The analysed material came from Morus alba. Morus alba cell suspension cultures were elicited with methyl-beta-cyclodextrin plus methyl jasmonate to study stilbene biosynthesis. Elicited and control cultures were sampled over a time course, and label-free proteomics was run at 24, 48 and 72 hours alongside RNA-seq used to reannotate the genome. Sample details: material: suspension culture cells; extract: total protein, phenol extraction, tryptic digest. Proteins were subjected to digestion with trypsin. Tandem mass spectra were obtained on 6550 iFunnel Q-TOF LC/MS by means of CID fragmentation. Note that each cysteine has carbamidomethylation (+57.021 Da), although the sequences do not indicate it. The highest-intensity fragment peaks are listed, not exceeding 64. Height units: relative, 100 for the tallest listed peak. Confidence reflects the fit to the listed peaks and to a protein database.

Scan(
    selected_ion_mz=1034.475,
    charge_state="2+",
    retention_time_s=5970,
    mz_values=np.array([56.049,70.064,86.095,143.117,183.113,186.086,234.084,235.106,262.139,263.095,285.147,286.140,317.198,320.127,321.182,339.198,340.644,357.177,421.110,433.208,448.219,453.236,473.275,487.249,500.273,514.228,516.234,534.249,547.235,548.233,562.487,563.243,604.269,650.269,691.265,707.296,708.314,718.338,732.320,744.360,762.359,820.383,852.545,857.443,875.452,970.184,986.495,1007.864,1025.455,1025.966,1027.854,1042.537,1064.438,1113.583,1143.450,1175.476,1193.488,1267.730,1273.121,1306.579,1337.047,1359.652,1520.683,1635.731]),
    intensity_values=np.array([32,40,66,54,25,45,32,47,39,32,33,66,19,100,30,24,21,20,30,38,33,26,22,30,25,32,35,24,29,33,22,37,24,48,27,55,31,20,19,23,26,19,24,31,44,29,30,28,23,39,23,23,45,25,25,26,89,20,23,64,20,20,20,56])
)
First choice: DFGIDTLIEEDLGSDWDK
Est. probability: 0.99
PTMs: none
Chemical formula: C91H134N20O35
Calculated monoisotopic mass: 2066.9320 Da
Bonds covered: 12 of 17
Protein match: Patellin-3 (L484_008304, W9RNQ0)
Location: 340-357
Peak identities:
m/z 262.14: y2
m/z 448.22: y3
m/z 563.24: y4
m/z 650.27: y5
m/z 707.30: y6
m/z 820.38: y7
m/z 1064.44: y9
m/z 1193.49: y10
m/z 1306.58: y11
m/z 1520.68: y13
m/z 1635.73: y14
m/z 320.13: b3
m/z 433.21: b4
m/z 548.23: b5
m/z 762.36: b7
m/z 875.45: b8
m/z 1175.48: y10-H2O
m/z 744.36: b7-H2O
m/z 857.44: b8-H2O
m/z 986.50: b9-H2O
m/z 235.11: a2
m/z 1025.46: parent-H2O^2
m/z 1025.97: parent-NH3^2
m/z 286.14: internal-GID
m/z 86.10: L/I immonium